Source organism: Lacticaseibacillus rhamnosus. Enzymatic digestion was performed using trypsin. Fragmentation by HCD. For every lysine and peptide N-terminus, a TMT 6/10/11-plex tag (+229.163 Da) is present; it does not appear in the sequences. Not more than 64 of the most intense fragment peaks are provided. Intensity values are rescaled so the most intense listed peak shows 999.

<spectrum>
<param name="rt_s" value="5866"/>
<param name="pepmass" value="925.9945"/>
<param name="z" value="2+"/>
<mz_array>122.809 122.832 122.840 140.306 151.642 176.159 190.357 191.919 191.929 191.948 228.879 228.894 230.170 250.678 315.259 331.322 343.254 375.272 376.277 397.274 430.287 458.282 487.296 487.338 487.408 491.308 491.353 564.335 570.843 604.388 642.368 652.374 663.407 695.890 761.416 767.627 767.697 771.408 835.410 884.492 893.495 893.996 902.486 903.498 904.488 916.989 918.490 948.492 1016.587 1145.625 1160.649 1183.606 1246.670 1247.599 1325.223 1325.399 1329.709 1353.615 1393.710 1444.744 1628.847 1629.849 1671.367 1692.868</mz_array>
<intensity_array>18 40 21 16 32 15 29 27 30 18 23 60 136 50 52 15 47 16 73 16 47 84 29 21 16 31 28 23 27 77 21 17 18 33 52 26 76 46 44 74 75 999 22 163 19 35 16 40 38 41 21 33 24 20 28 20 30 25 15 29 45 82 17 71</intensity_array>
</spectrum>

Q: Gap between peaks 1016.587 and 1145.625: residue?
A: The match is glutamate (E): gap 129.038, residue mass 129.043.

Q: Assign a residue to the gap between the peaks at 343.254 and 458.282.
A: Subtraction gives 115.028, which matches the residue mass of aspartate (D) (115.027).

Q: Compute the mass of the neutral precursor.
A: The m/z less the proton mass (1.00728), all multiplied by 2, is 1849.974 Da.

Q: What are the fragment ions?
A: 376.277 (y1); 604.388 (y3); 903.498 (y6); 1016.587 (y7); 1145.625 (y8); 1246.670 (y9); 1393.710 (y10); 343.254 (b1); 458.282 (b2); 835.410 (b5); 948.492 (b6); 1247.599 (b9); 1329.709 (y10-CH4SO); 1444.744 (y11-CH4SO); 642.368 (b4-CH4SO); 771.408 (b5-CH4SO); 884.492 (b6-CH4SO); 1183.606 (b9-CH4SO); 315.259 (a1); 430.287 (a2); 893.996 (precursor-CH4SO^2); 916.989 (precursor-H2O^2); 230.170 (intact tag)

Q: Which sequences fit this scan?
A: IDM[Oxidation]TELPSDVEK
Assignment confidence: 99%

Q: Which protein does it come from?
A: Chromosome partitioning protein ParB (BWR10_11270, A0A0D6U674), residues 63 to 74.